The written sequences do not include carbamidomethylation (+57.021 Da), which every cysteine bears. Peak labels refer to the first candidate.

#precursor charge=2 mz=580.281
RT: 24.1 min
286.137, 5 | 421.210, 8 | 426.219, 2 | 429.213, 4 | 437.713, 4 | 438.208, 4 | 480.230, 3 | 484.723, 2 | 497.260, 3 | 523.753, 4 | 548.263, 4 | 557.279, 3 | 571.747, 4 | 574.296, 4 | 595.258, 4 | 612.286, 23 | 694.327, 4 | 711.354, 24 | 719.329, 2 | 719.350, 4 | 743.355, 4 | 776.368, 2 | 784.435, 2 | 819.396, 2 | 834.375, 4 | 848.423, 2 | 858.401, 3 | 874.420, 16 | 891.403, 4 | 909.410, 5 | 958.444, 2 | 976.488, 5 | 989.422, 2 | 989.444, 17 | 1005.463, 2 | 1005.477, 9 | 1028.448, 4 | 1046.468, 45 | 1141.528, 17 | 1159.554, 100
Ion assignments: 497.260: y4 | 612.286: y5 | 711.354: y6 | 874.420: y7 | 437.713: y7(2+) | 989.444: y8 | 1046.468: y9 | 286.137: b3 | 819.396: b7 | 480.230: y4-17 | 595.258: y5-17 | 694.327: y6-17 | 1028.448: y9-18 | 858.401: b8-18 | 1159.554: p
Best match: LGDYVDRGQH (confident)
Mods: none | Chemical formula: C49H74N16O17 | Monoisotopic mass: 1158.5418 Da | Share of listed intensity explained: 71% | Cleavages seen: 7 of 9 | Neutral mass: 1158.547 Da

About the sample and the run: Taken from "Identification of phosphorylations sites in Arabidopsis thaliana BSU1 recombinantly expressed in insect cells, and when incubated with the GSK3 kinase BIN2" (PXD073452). organism=Arabidopsis thaliana. Digestion: chymotrypsin.